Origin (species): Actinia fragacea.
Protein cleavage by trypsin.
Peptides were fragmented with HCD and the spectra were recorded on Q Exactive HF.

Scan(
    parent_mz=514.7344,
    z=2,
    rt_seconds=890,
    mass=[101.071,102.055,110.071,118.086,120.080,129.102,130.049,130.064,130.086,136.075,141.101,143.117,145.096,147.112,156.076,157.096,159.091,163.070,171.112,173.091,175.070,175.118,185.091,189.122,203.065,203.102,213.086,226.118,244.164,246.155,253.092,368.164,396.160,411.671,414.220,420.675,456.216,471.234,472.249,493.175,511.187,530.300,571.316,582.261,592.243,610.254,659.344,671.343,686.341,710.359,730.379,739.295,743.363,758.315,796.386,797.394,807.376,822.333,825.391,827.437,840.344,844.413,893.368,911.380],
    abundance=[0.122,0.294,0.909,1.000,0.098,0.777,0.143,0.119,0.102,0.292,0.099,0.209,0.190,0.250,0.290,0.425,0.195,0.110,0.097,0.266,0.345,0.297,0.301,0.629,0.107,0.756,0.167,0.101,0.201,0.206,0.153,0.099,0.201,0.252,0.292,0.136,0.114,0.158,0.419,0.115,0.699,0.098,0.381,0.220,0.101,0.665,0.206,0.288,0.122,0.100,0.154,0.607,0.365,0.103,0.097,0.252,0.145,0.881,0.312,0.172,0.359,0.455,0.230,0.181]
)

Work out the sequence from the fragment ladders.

The precursor appears at m/z 514.7344 with charge 2+; its neutral mass is 1027.454 Da.

b series read N-terminus first; origin at a proton (1.007):
b? 396.160: +395.153 = a gap (residues unknown)
b? 511.187: +115.027 = D
b? 610.254: +99.067 = V
b? 739.295: +129.041 = E
b? 840.344: +101.049 = T
b? 911.380: +71.036 = A
The gap from the last b ion to the whole peptide (MH+, less water) is 99.07, which corresponds to V

So far the sequence reads <395.153>DVETAV, with masses in place of the unread parts.

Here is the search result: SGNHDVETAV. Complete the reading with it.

- SGNH: calculated 395.155, observed 395.153
Its calculated mass is 1027.457 Da, and the precursor gives 1027.454.

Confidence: 0.99
Fragment matches:
- 118.086: y1 +V
- 189.122: y2 +A
- 396.160: b4
- 511.187: b5 +D
- 610.254: b6 +V
- 739.295: b7 +E
- 840.344: b8 +T
- 420.675: b8++
- 911.380: b9 +A
- 171.112: y2-H2O
- 493.175: b5-H2O
- 592.243: b6-H2O
- 822.333: b8-H2O
- 411.671: b8-H2O++
- 893.368: b9-H2O
- 368.164: a4
- 582.261: a6
- 102.055: imm(E)
- 110.071: imm(H)